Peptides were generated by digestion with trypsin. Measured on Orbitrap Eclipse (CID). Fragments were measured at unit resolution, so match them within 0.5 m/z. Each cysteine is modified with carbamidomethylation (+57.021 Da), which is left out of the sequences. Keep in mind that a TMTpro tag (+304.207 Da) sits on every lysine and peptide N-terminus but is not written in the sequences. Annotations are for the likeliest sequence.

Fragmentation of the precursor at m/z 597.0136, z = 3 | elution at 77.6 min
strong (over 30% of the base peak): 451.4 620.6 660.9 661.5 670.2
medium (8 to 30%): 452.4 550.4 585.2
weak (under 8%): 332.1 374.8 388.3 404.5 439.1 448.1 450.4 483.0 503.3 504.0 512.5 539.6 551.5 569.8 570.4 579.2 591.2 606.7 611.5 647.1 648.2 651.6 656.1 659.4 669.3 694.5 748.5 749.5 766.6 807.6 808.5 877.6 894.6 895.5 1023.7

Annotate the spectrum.
451.4	y1 +K
550.4	y2 +V
651.6	y3 +T
694.5	b3 +ELF
807.6	b4 +L
894.6	b5 +S
1023.7	b6 +E
569.8	b7^2+ +D
620.6	b8^2+ +T
670.2	b9^2+ +V
748.5	y4-H2O
483.0	y6-H2O^2+
611.5	b8-H2O^2+
660.9	b9-H2O^2+
591.2	precursor-H2O^3+
452.4	y1 isotope
551.5	y2 isotope
749.5	y4-H2O isotope
808.5	b4 isotope

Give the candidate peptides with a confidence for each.
ELFLSEDTVK (very high)

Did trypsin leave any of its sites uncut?
The peptide contains none.